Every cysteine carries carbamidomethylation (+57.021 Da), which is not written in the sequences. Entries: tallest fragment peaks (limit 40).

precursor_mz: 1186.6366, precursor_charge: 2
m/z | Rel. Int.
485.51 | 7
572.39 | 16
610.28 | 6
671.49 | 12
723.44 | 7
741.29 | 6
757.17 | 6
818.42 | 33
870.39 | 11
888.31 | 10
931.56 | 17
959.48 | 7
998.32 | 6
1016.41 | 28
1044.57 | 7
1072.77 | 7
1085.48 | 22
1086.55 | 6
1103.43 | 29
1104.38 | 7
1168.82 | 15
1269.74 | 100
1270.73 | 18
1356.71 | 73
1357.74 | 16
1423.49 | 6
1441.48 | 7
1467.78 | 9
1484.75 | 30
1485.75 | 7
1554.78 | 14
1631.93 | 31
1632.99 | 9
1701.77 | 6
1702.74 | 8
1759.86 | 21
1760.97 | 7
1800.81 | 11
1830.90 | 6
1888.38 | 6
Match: EVLLSAGAFQSPQLLM[Oxidation]VSGVGPR 50%; alternatively EVILSAGAFQSPQLLM[Oxidation]VSGVGPR 50%
The I/L forms fit the peaks equally well.
Observed mass: 2371.259 Da
Peak assignments (top candidate): y6 (572.39), y7 (671.49), y8 (818.42), y9 (931.56), y10 (1044.57), y12 (1269.74), y13 (1356.71), y14 (1484.75), y15 (1631.93), y16 (1702.74), y17 (1759.86), y18 (1830.90), y19(2+) (959.48), y21(2+) (1072.77), b8 (741.29), b9 (888.31), b10 (1016.41), b11 (1103.43), b15 (1554.78), b16 (1701.77), b17 (1800.81), y14-17 (1467.78), b8-18 (723.44), b9-18 (870.39), b10-18 (998.32), b11-18 (1085.48), b11 13C (1104.38), y12 13C (1270.73), y13 13C (1357.74), y14 13C (1485.75), y15 13C (1632.99), y17 13C (1760.97)

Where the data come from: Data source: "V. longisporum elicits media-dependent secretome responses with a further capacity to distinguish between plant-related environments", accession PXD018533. The sample originates from Verticillium longisporum. Experimental condition: strain: Vl43; material: culture supernatant (exoproteome); medium: simulated xylem medium; time: 4 days in test medium after 4 days pre-culture. Digest: trypsin. Fragmentation was carried out by CID, with LTQ Orbitrap Velos as the instrument. Expect fragment mass errors of up to 0.5 m/z.